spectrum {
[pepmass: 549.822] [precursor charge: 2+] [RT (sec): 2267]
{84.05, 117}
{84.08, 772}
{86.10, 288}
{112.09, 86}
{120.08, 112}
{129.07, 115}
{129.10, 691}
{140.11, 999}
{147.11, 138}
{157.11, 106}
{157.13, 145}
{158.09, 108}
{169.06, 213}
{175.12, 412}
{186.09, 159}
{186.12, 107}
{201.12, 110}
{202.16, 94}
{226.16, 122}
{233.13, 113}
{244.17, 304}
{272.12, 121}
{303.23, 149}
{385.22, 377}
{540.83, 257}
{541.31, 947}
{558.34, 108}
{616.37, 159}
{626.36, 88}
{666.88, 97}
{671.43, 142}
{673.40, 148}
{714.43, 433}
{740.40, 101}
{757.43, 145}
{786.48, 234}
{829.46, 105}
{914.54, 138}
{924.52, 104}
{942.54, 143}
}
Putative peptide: RLDIQNK[Propionyl]R
Confidence: fairly high
Other candidates: none found
Protein: Transcriptional regulator protein Pur-beta (PURB, Q96QR8)
Order not fixed by the main ion series: I4-Q5
Ion assignments:
precursor-NH3(2+)	541.31
y5	714.43
y1	175.12
b3	385.22
immonium L/I	86.10
y7	942.54
immonium Q-NH3	84.05
y1-NH3	158.09
y1-H2O	157.11
y6	829.46
b7	924.52
b6	740.40
b5	626.36
immonium R-NH3	112.09

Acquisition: Biological source: Homo sapiens. Sample conditions: strain: U2OS; material: cells (histone gel bands from total extract). Protein cleavage by trypsin. How were the spectra acquired? On Q Exactive HF, using HCD.